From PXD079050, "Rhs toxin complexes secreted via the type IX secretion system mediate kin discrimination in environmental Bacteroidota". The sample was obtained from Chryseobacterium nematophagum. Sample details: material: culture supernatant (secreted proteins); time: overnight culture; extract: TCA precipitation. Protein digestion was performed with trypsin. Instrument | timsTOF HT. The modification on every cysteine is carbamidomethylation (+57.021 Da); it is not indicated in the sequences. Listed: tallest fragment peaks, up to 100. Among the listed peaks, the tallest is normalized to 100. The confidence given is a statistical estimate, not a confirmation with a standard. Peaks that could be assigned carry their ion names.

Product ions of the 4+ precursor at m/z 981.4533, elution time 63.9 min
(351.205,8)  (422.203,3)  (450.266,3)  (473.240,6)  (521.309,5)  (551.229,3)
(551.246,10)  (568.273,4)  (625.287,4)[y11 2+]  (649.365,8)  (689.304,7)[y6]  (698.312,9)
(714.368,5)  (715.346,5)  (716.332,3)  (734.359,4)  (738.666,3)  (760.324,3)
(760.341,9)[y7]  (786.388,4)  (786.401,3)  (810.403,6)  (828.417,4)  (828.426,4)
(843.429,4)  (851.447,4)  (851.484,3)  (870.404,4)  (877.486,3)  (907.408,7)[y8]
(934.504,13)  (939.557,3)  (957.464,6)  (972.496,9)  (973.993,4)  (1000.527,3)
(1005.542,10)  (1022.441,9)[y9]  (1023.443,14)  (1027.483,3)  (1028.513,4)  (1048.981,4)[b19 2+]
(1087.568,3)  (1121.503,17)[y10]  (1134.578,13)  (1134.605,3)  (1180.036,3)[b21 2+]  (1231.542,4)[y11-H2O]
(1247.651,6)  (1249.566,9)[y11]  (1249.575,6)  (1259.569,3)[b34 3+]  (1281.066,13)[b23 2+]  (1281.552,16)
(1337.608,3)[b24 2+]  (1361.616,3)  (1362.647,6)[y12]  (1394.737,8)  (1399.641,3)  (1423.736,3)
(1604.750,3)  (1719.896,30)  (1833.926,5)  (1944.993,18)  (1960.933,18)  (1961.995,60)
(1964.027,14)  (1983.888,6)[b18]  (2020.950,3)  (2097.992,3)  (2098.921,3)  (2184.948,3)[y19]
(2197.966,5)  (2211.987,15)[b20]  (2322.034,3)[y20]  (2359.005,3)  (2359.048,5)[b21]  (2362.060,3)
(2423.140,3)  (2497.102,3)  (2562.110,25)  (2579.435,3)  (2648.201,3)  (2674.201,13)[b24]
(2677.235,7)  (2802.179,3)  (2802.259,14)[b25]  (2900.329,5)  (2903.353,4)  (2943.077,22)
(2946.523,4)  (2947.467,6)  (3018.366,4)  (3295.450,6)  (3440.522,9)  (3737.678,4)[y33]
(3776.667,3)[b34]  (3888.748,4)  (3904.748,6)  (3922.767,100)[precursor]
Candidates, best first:
1) ANNALFHSDTVQTMAHMNLDFSDIQVDFASCSAHK	0.99
Modified residues: only the fixed ones; Formula: C167H252N48O56S3; Precursor mass error: +8.5 ppm; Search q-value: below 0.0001; Measured neutral mass: 3921.784 Da
Probably co-isolated: QNPVEFIEAGDIGAAVGFK [z=2] - 351.21 (y3) | 521.31 (y5) | 568.27 (b5) | 649.37 (y7) | 715.35 (b6) | 828.43 (b7) | 934.50 (y10) | 957.46 (b8) | 1005.54 (y11) | 1134.58 (y12) | 1394.74 (y14) | 1719.90 (y17)